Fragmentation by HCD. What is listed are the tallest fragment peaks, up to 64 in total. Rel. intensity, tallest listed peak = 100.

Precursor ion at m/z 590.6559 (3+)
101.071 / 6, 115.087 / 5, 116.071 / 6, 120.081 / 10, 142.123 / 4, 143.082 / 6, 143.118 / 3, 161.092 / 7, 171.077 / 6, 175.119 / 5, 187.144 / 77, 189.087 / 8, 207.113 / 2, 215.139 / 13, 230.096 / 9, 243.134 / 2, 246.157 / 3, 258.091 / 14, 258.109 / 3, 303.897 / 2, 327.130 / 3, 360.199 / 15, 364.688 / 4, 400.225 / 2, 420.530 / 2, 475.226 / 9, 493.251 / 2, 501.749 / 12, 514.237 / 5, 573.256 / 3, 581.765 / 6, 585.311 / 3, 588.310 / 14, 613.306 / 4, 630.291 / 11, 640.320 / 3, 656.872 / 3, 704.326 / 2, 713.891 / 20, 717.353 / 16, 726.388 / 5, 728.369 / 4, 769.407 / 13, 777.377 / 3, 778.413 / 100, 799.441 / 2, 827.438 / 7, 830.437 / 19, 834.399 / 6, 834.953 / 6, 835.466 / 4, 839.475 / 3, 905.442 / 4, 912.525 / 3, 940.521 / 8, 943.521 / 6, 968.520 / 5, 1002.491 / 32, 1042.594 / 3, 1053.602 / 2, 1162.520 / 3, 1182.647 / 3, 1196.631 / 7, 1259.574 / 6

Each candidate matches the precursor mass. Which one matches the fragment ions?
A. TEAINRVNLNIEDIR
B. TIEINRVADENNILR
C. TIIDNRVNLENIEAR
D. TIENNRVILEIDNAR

Option D, TIENNRVILEIDNAR. b and y ions that find a matching peak: 2 for A, 5 for B, 5 for C and 20 for D.

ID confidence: 0.99
Peak assignments: y1 at 175.119; a2 at 187.144; b2 at 215.139; IE internal at 243.134; y2 at 246.157; y3 at 360.199; b6++ at 364.688; y4 at 475.226; ENNR internal at 514.237; y5 at 588.310; y11++ at 656.872; y12++ at 713.891; y6 at 717.353; b6 at 728.369; y13-H2O++ at 769.407; y13++ at 778.413; a7 at 799.441; b7 at 827.438; y7 at 830.437; y14++ at 834.953; a8 at 912.525; b8 at 940.521; y8 at 943.521; y9 at 1042.594; b9 at 1053.602; b10 at 1182.647